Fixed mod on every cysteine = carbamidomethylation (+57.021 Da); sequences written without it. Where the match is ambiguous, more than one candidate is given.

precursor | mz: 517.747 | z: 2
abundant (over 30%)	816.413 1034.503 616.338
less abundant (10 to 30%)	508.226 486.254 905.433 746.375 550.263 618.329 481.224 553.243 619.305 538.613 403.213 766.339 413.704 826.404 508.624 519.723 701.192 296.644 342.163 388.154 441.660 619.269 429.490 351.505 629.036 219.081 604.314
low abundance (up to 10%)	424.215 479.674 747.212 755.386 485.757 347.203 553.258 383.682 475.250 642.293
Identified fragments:
y6: 616.338
y8 +AE: 816.413
b2 +AM[Oxidation]: 219.081
b7-H2O: 642.293
Proposed peptide: AM[Oxidation]AEAGLEAR, 60%

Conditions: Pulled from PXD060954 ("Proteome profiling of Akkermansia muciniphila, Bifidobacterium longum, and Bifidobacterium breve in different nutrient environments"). Sample origin: Akkermansia muciniphila ATCC BAA-835. Recorded for this sample: strain: ATCC BAA-835; treatment: monoculture; medium: BHI base medium; material: cell pellet; time: 24 h. Cleavage enzyme: trypsin. Mass spectrometer: timsTOF Pro.